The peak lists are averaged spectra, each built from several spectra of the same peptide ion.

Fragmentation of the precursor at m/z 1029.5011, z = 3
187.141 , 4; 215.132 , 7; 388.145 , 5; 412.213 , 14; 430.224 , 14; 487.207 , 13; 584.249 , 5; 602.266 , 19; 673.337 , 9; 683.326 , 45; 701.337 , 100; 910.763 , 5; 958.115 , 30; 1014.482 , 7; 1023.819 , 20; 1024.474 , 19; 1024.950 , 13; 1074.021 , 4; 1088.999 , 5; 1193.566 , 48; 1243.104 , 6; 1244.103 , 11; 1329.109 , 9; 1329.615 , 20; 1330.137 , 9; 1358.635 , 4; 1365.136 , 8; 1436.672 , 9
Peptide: TIGSAGDVPLQGDFSAEHMIFGVDGVDPVR (confidence 60%)
Labelled peaks: 1024.474 -> y19++, 1193.566 -> y22++, 1243.104 -> y23++, 1329.109 -> y25++, 1436.672 -> y28++, 958.115 -> y28+++, 215.132 -> b2, 430.224 -> b5, 602.266 -> b7, 701.337 -> b8, 1358.635 -> b14, 412.213 -> b5-H2O, 584.249 -> b7-H2O, 683.326 -> b8-H2O, 187.141 -> a2, 673.337 -> a8, 1023.819 -> precursor-NH3+++, 1329.615 -> y25++ isotope, 1330.137 -> y25++ 2nd isotope

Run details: The sample under study is from Zea mays. The fragments were produced by CID.